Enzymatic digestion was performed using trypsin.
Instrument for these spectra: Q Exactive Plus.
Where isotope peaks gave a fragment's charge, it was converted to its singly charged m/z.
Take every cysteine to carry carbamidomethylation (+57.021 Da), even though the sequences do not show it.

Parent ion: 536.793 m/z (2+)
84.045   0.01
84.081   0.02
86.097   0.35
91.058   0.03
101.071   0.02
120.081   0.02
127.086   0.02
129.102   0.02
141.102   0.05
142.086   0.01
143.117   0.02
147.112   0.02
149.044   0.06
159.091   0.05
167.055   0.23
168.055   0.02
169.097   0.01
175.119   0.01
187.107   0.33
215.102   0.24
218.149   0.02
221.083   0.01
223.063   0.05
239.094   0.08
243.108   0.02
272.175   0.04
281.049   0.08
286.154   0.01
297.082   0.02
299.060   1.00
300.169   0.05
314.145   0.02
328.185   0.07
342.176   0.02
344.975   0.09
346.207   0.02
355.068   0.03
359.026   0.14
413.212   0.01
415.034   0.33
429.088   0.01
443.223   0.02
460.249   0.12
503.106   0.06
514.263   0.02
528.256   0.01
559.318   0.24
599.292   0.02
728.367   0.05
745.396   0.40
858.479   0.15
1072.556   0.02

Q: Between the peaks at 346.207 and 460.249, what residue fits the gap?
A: It works out to 114.042, which fits asparagine (N) (residue mass 114.043).

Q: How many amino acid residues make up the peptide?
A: Residue count: 9.

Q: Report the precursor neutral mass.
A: Taking the proton mass 1.00728 off the m/z and then multiplying by 2 gives 1071.571 Da.

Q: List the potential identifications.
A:
  DVIWVNQAK, secure, 99%

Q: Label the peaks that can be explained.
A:
Q-NH3 immonium 84.045
K-NH3 immonium 84.081
L/I immonium 86.097
Q immonium 101.071
y1-H2O 129.102
y1 147.112
W immonium 159.091
a2 187.107
b2 215.102
y2 218.149
int NQ 243.108
int IW-CO 272.175
int WV 286.154
int IW 300.169
int NQA 314.145
b3 328.185
int VNQ 342.176
y3 346.207
int VNQA 413.212
y4-NH3 443.223
y4 460.249
b4 514.263
int WVNQ 528.256
y5 559.318
y6-NH3 728.367
y6 745.396
y7 858.479

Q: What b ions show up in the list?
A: b2, b3 and b4.

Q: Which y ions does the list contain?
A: y1, y2, y3, y4, y5, y6 and y7.